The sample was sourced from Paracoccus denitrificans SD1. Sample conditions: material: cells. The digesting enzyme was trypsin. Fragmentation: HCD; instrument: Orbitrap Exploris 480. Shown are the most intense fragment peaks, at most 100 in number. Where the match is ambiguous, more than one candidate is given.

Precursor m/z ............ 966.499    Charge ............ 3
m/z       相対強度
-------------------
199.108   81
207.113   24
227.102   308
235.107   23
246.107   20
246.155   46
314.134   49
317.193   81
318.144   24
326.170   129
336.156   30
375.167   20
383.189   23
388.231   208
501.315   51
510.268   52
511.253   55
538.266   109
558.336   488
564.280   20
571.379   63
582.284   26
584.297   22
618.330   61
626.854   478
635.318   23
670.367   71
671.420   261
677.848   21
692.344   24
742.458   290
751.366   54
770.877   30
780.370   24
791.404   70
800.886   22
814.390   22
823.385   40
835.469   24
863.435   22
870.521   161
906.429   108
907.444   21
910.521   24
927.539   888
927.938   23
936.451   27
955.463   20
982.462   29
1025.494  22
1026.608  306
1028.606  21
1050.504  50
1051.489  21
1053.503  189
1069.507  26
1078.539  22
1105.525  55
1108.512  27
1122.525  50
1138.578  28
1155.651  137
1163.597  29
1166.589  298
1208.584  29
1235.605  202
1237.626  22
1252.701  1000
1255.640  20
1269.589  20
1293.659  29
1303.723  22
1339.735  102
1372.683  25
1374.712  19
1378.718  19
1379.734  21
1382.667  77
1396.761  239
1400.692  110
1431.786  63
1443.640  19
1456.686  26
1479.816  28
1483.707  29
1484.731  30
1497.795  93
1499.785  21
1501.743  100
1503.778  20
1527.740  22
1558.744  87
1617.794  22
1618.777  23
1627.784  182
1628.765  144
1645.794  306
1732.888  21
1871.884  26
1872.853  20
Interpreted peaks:
mz,ion
246.155,y2 +AR
317.193,y3 +A
388.231,y4 +A
501.315,y5 +I
558.336,y6 +G
671.420,y7 +I
742.458,y8 +A
870.521,y9 +Q
927.539,y10 +G
1026.608,y11 +V
1155.651,y12 +E
1252.701,y13 +P
626.854,y13 2+
1339.735,y14 +S
670.367,y14 2+
1396.761,y15 +G
1497.795,y16 +T
538.266,b5
635.318,b6 +P
692.344,b7 +G
791.404,b8 +V
906.429,b9 +D
1053.503,b10 +F
1166.589,b11 +I
1400.692,b13 +SF
1501.743,b14 +T
751.366,b14 2+
1558.744,b15 +G
1645.794,b16 +S
823.385,b16 2+
1871.884,b18 +PE
936.451,b18 2+
1078.539,b21 2+ +VGQ
1255.640,b25 2+
910.521,y10-NH3
618.330,y13-NH3 2+
1379.734,y15-NH3
1479.816,y16-H2O
383.189,b4-H2O
1235.605,b12-H2O
1382.667,b13-H2O
1483.707,b14-H2O
770.877,b15-H2O 2+
1627.784,b16-H2O
814.390,b16-H2O 2+
1069.507,b21-H2O 2+
1105.525,b22-NH3 2+
510.268,a5
1372.683,a13
1617.794,a16
199.108,internal PE-CO
207.113,internal SF-CO
227.102,internal PE
235.107,internal SF
246.107,internal TGS
314.134,internal SPE
318.144,internal SFT-H2O
326.170,internal PEV
336.156,internal SFT
511.253,internal PEVGQ
Ranked matches:
#1 ALSEHPGVDFISFTGSPEVGQAIGIAAAR (very strong)
Modifications: none | Bonds covered: 22 of 28 | Residues the ladder does not order: A1-H5, S12-F13, A28-R29